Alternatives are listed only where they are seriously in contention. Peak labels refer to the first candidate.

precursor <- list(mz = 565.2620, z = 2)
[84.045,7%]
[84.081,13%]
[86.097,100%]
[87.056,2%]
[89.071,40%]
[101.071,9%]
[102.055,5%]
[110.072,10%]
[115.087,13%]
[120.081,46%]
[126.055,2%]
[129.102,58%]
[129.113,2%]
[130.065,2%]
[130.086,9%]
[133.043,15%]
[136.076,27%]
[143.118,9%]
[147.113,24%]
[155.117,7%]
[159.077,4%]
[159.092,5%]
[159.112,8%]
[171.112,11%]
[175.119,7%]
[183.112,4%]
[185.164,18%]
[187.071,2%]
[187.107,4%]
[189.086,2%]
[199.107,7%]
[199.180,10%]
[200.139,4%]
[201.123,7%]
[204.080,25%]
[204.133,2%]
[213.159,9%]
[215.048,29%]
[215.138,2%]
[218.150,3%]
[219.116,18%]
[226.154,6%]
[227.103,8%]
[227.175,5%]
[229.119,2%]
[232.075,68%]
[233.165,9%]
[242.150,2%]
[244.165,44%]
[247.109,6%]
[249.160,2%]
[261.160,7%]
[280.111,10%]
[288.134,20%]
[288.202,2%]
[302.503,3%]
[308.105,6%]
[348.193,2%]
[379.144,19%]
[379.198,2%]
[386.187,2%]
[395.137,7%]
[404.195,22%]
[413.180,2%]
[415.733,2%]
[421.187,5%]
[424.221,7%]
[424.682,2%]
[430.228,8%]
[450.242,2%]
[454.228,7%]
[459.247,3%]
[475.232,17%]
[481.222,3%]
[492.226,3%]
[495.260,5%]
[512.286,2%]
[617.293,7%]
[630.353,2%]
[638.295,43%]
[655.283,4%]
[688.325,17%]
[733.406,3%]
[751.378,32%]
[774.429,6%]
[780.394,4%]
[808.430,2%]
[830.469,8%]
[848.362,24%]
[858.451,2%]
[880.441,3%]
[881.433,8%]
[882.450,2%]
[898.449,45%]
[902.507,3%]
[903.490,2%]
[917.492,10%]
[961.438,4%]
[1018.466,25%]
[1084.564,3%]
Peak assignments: 84.081 [immonium K-NH3]; 86.097 [immonium L/I]; 120.081 [immonium F]; 129.102 [y1-H2O]; 130.086 [y1-NH3]; 133.043 [immonium C(cam)]; 136.076 [immonium Y]; 147.113 [y1]; 204.080 [a2]; 226.154 [y2-H2O]; 232.075 [b2]; 233.165 [internal FL-CO]; 244.165 [y2]; 261.160 [internal FL]; 280.111 [internal C[+57.0215]F-CO]; 308.105 [internal C[+57.0215]F]; 348.193 [internal LYA]; 379.144 [b3]; 386.187 [y3-H2O]; 395.137 [internal YAC[+57.0215]]; 404.195 [y3]; 421.187 [internal C[+57.0215]FL]; 424.221 [internal FLY]; 475.232 [y4]; 492.226 [b4]; 495.260 [internal FLYA]; 638.295 [y5]; 655.283 [b5]; 751.378 [y6]; 898.449 [y7]
Leading candidate: AC[+57.0215]FLYAC[+57.0215]PK
Reliability: 0.99
Mods: carbamidomethylation on C2 and carbamidomethylation on C7
Formula: C51H76N12O13S2
Error: -0.2 ppm
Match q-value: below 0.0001

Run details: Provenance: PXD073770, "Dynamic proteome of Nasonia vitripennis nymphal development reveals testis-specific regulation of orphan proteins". Material from Nasonia vitripennis was analysed. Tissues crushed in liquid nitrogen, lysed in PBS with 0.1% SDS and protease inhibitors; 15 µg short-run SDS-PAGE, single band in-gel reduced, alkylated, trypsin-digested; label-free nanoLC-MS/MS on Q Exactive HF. The proteins underwent trypsin digestion. Analysis was carried out on Q Exactive HF.